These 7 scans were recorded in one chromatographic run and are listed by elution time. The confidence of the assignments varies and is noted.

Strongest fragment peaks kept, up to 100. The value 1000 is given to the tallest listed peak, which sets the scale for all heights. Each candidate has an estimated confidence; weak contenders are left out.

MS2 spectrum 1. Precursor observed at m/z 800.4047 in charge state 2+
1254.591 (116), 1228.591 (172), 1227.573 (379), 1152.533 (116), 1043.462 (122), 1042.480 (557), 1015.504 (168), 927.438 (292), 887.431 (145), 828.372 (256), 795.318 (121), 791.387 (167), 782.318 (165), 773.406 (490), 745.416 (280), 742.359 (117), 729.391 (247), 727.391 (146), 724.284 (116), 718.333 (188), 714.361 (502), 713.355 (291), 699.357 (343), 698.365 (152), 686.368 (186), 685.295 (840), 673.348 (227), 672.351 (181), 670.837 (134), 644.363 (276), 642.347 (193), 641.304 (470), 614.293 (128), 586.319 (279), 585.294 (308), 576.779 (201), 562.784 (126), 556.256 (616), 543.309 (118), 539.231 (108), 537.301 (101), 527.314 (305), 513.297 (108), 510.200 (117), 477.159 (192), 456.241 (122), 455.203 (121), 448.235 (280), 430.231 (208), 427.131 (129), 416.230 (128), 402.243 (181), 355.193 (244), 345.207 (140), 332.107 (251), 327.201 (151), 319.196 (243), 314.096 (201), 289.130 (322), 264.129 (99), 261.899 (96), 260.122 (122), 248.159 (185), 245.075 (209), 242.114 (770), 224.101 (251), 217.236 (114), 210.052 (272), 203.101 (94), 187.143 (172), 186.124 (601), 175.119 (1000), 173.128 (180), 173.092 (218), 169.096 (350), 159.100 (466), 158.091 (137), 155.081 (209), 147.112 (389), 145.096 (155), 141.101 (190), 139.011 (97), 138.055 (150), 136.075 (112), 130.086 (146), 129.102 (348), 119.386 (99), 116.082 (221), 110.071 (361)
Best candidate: ATSIK[Carbamidomethyl]DVDQHEATK (0.75)
Peak identities: 147.112 -> y1, 248.159 -> y2, 319.196 -> y3, 448.235 -> y4, 585.294 -> y5, 713.355 -> y6, 828.372 -> y7, 927.438 -> y8, 1042.480 -> y9, 1227.573 -> y10, 614.293 -> y10^2, 670.837 -> y11^2, 714.361 -> y12^2, 173.092 -> b2, 260.122 -> b3, 673.348 -> b6, 887.431 -> b8, 1015.504 -> b9, 1152.533 -> b10, 576.779 -> b10^2, 641.304 -> b11^2, 129.102 -> y1-H2O, 130.086 -> y1-NH3, 430.231 -> y4-H2O, 155.081 -> b2-H2O, 242.114 -> b3-H2O, 355.193 -> b4-H2O, 718.333 -> b13-H2O^2, 145.096 -> a2, 791.387 -> precursor-H2O^2, 513.297 -> internal IK[Carbamidomethyl]DV, 110.071 -> H immonium

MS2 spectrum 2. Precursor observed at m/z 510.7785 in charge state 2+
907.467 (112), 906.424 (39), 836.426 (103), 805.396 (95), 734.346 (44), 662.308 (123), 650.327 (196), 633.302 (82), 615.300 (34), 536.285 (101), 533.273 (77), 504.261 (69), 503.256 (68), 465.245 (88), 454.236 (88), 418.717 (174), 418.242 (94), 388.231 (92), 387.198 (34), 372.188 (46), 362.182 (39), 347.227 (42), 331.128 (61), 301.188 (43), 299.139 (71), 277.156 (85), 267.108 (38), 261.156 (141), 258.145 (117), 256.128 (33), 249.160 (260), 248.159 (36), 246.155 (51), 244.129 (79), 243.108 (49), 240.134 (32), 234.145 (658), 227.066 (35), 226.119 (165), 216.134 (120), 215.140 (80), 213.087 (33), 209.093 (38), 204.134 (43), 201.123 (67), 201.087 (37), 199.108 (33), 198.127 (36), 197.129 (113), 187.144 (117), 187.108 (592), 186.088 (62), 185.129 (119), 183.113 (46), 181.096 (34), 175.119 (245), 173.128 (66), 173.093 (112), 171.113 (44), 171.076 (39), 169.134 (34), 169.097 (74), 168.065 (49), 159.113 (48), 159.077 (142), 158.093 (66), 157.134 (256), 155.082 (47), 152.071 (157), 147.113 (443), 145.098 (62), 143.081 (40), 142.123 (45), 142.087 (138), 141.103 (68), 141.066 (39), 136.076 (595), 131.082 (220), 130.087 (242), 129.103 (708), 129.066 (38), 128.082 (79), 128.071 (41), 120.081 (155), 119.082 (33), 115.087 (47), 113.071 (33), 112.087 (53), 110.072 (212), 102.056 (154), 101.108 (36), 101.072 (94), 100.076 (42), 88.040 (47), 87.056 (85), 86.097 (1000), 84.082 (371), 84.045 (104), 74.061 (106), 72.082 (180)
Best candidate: LAK[Carboxymethyl]NAGFNK (0.75)
Peak identities: 147.113 -> y1, 261.156 -> y2, 465.245 -> y4, 536.285 -> y5, 650.327 -> y6, 836.426 -> y7, 418.717 -> y7^2, 907.467 -> y8, 454.236 -> y8^2, 185.129 -> b2, 129.103 -> y1-H2O, 130.087 -> y1-NH3, 244.129 -> y2-NH3, 633.302 -> y6-NH3, 372.188 -> b7-NH3^2, 157.134 -> a2, 243.108 -> internal NAG, 84.082 -> K-NH3 immonium, 86.097 -> L/I immonium, 87.056 -> N immonium, 101.108 -> K immonium, 120.081 -> F immonium

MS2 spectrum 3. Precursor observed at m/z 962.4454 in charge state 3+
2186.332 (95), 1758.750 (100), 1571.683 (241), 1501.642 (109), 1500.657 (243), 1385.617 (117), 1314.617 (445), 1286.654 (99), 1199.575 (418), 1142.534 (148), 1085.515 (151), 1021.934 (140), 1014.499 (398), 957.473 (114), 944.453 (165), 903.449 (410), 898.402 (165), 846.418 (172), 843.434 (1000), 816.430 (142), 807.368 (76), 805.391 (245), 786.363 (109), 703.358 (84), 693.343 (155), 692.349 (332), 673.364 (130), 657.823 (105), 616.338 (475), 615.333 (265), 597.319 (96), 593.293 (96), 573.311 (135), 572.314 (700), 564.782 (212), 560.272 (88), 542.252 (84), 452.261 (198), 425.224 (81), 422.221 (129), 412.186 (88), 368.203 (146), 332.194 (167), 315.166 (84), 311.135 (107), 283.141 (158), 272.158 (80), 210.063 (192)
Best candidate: GGPRGPP[Oxidation]GPGGPQGEAGEDGGAGNP[Oxidation]GTP[Oxidation]GQVR (0.65)
Peak identities: 572.314 -> y5, 673.364 -> y6, 843.434 -> y8, 422.221 -> y8^2, 957.473 -> y9, 1014.499 -> y10, 1085.515 -> y11, 1142.534 -> y12, 1199.575 -> y13, 1500.657 -> y16, 1571.683 -> y17, 368.203 -> b4, 425.224 -> b5, 692.349 -> b8, 846.418 -> b10, 903.449 -> b11, 564.782 -> b13^2, 593.293 -> b14^2, 1314.617 -> b15, 657.823 -> b15^2, 693.343 -> b16^2, 786.363 -> b18^2, 1021.934 -> b24^2, 283.141 -> internal GPQ

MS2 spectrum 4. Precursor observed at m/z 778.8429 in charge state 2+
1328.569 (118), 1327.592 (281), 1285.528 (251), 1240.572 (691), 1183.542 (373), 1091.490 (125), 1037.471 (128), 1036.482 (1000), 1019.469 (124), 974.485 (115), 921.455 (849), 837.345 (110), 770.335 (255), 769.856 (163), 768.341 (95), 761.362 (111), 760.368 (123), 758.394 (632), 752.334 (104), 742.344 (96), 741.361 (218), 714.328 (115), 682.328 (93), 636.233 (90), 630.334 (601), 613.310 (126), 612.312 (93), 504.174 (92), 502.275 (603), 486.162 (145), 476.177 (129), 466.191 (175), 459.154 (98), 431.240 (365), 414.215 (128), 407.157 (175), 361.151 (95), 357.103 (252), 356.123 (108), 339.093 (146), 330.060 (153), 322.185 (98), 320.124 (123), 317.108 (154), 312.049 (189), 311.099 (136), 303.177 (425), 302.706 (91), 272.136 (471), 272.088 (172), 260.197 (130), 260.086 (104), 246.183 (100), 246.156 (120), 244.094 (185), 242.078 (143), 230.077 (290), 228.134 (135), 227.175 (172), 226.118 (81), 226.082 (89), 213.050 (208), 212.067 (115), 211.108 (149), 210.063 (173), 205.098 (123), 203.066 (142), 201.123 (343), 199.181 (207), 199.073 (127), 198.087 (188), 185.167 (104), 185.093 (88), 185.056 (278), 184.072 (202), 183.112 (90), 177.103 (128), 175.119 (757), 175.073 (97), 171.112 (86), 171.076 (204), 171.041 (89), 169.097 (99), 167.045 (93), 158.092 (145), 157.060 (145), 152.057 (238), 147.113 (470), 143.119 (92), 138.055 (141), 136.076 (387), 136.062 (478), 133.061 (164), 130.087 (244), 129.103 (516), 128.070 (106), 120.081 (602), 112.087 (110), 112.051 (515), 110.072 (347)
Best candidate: NN[Deamidated]SGFDYQQAQGAR (0.70); alternatively N[Deamidated]NSGFDYQQAQGAR (0.30)
Positional isomers that this scan does not fully resolve.
Peak identities (first sequence): 175.119 -> y1, 246.156 -> y2, 303.177 -> y3, 431.240 -> y4, 502.275 -> y5, 630.334 -> y6, 758.394 -> y7, 921.455 -> y8, 1036.482 -> y9, 1183.542 -> y10, 1240.572 -> y11, 1327.592 -> y12, 230.077 -> b2, 317.108 -> b3, 636.233 -> b6, 158.092 -> y1-NH3, 414.215 -> y4-NH3, 613.310 -> y6-NH3, 741.361 -> y7-NH3, 1019.469 -> y9-NH3, 212.067 -> b2-H2O, 213.050 -> b2-NH3, 356.123 -> b4-H2O, 357.103 -> b4-NH3, 504.174 -> b5-NH3, 770.335 -> precursor-NH3^2, 175.073 -> internal N[Deamidated]S-CO, 177.103 -> internal GF-CO, 185.056 -> internal N[Deamidated]S-H2O, 203.066 -> internal N[Deamidated]S, 205.098 -> internal GF, 242.078 -> internal N[Deamidated]SG-H2O, 260.086 -> internal N[Deamidated]SG, 320.124 -> internal GFD, 407.157 -> internal DYQ, 112.087 -> R-NH3 immonium, 120.081 -> F immonium, 136.076 -> Y immonium

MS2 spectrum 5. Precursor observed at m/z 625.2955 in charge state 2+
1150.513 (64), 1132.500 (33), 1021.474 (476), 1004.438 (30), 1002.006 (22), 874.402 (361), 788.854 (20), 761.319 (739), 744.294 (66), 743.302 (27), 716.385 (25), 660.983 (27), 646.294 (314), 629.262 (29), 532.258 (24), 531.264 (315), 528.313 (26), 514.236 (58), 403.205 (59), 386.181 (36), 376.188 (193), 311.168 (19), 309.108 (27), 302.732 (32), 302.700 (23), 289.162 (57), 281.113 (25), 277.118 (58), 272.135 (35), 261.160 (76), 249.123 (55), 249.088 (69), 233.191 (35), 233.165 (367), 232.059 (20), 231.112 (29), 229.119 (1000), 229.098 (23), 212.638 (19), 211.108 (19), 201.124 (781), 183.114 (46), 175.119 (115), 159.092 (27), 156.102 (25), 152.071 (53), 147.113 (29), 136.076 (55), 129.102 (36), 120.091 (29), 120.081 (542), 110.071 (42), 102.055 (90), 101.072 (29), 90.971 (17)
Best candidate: VEFIN[Deamidated]DQNNR (0.99)
Peak identities: 175.119 -> y1, 289.162 -> y2, 403.205 -> y3, 531.264 -> y4, 646.294 -> y5, 761.319 -> y6, 874.402 -> y7, 1021.474 -> y8, 1150.513 -> y9, 229.119 -> b2, 376.188 -> b3, 272.135 -> y2-NH3, 386.181 -> y3-NH3, 514.236 -> y4-NH3, 629.262 -> y5-NH3, 743.302 -> y6-H2O, 744.294 -> y6-NH3, 1004.438 -> y8-NH3, 1132.500 -> y9-H2O, 211.108 -> b2-H2O, 201.124 -> a2, 233.165 -> internal FI-CO, 249.123 -> internal EF-CO, 261.160 -> internal FI, 277.118 -> internal EF, 101.072 -> Q immonium, 102.055 -> E immonium, 120.081 -> F immonium

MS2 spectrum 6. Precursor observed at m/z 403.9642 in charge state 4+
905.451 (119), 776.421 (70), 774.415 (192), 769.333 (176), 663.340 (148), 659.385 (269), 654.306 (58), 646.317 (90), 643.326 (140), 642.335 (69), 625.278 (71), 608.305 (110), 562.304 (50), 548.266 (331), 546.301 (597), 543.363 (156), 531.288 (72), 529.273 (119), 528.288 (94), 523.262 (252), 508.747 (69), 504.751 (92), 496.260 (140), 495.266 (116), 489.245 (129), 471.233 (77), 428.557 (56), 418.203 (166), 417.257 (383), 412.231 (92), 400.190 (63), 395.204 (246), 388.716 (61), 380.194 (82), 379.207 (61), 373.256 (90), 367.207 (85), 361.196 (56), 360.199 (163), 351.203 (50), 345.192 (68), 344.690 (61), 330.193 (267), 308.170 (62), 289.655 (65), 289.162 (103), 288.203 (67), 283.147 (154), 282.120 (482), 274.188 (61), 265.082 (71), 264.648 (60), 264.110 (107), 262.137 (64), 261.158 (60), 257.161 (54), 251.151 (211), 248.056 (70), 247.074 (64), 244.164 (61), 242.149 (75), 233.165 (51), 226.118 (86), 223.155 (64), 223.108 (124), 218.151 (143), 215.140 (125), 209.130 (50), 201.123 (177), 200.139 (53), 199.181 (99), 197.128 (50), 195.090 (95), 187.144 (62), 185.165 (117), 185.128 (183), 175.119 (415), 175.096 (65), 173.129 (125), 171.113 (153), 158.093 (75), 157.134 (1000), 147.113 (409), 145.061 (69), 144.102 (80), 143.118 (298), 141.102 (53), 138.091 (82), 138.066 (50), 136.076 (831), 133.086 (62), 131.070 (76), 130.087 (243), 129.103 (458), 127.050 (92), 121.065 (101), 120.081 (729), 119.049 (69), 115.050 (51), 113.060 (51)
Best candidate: ALSGHLQMDIENRK picked at isotope +1 (0.99)
Peak identities: 147.113 -> y1, 417.257 -> y3, 209.130 -> y3^2, 546.301 -> y4, 659.385 -> y5, 330.193 -> y5^2, 774.415 -> y6, 905.451 -> y7, 642.335 -> y10^2, 428.557 -> y10^3, 185.128 -> b2, 489.245 -> b13^3, 129.103 -> y1-H2O, 130.087 -> y1-NH3, 528.288 -> y4-H2O, 529.273 -> y4-NH3, 264.648 -> y4-H2O^2, 508.747 -> y8-NH3^2, 345.192 -> b7-H2O^2, 646.317 -> b12-H2O^2, 157.134 -> a2, 244.164 -> a3, 264.110 -> internal SGH-H2O, 282.120 -> internal SGH, 308.170 -> internal GHL, 379.207 -> internal HLQ, 395.204 -> internal LSGH

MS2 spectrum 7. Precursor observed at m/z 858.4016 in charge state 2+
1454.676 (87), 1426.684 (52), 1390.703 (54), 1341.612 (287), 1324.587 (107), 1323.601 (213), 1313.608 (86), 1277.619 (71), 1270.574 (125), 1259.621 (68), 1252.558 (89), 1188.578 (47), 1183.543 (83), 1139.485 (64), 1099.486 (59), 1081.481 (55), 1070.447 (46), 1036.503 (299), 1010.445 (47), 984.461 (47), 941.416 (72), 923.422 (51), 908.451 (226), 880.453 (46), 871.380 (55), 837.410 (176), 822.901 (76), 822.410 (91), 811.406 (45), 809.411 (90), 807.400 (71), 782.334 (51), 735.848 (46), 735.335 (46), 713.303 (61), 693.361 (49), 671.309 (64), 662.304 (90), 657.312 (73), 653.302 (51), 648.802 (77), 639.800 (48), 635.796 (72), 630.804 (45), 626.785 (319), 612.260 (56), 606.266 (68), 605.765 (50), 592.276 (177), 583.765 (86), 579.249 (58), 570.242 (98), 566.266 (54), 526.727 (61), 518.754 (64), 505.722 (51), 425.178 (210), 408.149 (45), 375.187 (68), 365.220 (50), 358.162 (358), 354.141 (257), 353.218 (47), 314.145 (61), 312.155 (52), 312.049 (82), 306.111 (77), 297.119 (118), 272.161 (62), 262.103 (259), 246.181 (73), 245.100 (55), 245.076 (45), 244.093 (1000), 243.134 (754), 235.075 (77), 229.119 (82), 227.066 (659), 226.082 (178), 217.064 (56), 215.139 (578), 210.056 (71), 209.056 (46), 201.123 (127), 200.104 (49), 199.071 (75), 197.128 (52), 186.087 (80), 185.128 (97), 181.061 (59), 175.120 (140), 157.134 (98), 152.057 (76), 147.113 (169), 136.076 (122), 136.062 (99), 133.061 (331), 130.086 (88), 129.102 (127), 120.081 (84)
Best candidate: IEDLTQHAQM[Oxidation]SAIEN (0.99)
Peak identities: 133.061 -> y1, 262.103 -> y2, 375.187 -> y3, 243.134 -> b2, 358.162 -> b3, 837.410 -> b7, 908.451 -> b8, 1036.503 -> b9, 518.754 -> b9^2, 1183.543 -> b10, 592.276 -> b10^2, 1270.574 -> b11, 635.796 -> b11^2, 1341.612 -> b12, 671.309 -> b12^2, 244.093 -> y2-H2O, 245.076 -> y2-NH3, 583.765 -> b10-NH3^2, 1252.558 -> b11-H2O, 626.785 -> b11-H2O^2, 1277.619 -> b12-CH4SO, 1323.601 -> b12-H2O, 1324.587 -> b12-NH3, 662.304 -> b12-H2O^2, 1390.703 -> b13-CH4SO, 215.139 -> a2, 809.411 -> a7, 880.453 -> a8, 1313.608 -> a12, 157.134 -> internal AI-CO, 185.128 -> internal AI, 200.104 -> internal AQ, 201.123 -> internal DL-CO, 217.064 -> internal M[Oxidation]S-H2O, 229.119 -> internal DL, 235.075 -> internal M[Oxidation]S, 272.161 -> internal SAI, 306.111 -> internal M[Oxidation]SA

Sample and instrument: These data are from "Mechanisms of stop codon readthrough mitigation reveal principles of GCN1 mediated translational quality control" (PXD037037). Organisms in this study: Caenorhabditis elegans and Homo sapiens. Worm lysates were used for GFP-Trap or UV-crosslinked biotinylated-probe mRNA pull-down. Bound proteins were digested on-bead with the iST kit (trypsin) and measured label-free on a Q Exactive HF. The digestion used trypsin. Setup: Q Exactive HF, HCD.